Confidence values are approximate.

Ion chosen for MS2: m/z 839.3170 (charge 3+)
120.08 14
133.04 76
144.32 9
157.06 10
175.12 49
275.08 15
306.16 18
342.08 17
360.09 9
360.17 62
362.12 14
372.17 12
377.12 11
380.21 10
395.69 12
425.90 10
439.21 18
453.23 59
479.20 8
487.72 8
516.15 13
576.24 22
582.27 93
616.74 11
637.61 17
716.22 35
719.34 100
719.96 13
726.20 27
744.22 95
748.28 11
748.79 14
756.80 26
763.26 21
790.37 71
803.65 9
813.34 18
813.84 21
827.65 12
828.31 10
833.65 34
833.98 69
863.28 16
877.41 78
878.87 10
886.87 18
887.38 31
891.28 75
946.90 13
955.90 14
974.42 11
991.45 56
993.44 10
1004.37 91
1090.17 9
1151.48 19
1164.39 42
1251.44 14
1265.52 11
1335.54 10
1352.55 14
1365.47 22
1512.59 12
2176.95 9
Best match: none found
Precursor neutral mass: 2514.929 Da

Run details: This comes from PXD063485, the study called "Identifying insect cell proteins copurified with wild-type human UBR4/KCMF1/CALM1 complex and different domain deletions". This sample is of Trichoplusia ni origin. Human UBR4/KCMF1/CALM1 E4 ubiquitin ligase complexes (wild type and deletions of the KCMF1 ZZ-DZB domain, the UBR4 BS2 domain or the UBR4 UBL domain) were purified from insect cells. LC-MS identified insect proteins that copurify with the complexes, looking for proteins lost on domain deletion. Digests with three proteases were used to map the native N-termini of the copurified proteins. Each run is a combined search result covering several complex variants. The sample: strain: High Five cells; material: purified recombinant human UBR4/KCMF1/CALM1 complex with copurified insect proteins; extract: HisTrap affinity and size-exclusion purification. Proteins were subjected to digestion with trypsin. The mass spectrometer used was Orbitrap Exploris 480, with HCD as the fragmentation method.